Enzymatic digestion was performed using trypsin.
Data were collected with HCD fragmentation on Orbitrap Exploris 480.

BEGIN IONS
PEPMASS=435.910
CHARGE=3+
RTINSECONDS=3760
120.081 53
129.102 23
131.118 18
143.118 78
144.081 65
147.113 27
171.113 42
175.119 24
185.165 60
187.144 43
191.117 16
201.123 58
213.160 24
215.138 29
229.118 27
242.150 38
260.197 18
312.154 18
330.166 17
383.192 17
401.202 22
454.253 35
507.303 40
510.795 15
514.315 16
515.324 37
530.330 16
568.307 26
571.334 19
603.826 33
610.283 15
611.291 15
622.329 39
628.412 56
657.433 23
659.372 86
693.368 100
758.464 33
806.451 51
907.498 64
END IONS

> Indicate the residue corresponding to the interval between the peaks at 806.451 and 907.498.
Subtraction gives 101.047, which matches the residue mass of threonine (T) (101.048).

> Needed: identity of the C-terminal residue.
Lysine [K].

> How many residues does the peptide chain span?
It contains 12 residues.

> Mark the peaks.
147.113  y(1) +K
507.303  y(4) +FGR
622.329  y(5) +D
693.368  y(6) +A
806.451  y(7) +L
907.498  y(8) +T
454.253  y(8)^2
510.795  y(9)^2 +I
568.307  y(10)^2 +D
603.826  y(11)^2 +A
171.113  b(2) +VA
129.102  y(1)-H2O
143.118  a(2)
187.144  int. IT-CO
201.123  int. DI-CO
215.138  int. IT
229.118  int. DI
312.154  int. DIT-H2O
330.166  int. DIT
401.202  int. ADIT
120.081  imm(F)

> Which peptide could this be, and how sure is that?
VADITLADFGRK (very high, 99%)

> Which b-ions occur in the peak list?
b2.

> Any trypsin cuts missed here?
n = 1; after R11.

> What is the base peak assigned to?
What appears at m/z 693.368 is y(6), namely the last 6 residues (ADFGRK), charge 1+.